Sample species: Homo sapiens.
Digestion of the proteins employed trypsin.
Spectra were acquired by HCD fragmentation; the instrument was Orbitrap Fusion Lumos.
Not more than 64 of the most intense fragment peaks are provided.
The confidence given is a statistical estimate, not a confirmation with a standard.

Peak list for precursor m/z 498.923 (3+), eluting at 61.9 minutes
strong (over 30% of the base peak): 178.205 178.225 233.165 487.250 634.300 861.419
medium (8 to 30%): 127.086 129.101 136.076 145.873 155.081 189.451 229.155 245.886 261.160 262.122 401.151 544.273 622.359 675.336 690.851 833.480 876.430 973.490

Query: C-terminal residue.
Arginine, i.e. R.

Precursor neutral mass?
Taking the proton mass 1.00728 off the m/z and then multiplying by 3 gives 1493.747 Da.

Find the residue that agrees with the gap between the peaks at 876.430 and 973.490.
A difference of 97.060 is observed; it matches proline (P), residue mass 97.053.

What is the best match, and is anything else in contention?
FLFNPK[GG]GEC[Carbamidomethyl]IR (confidence 0.99)

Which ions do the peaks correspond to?
233.165: a2, 261.160: b2, 487.250: y7++, 544.273: y8++, 634.300: y5, 876.430: y6, 973.490: y7

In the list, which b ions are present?
b2.

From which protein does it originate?
WD repeat domain phosphoinositide-interacting protein 3 (WDR45B, Q5MNZ6), residues 320 to 330.

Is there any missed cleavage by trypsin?
It has none.

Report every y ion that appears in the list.
y5, y6, y7 and y8.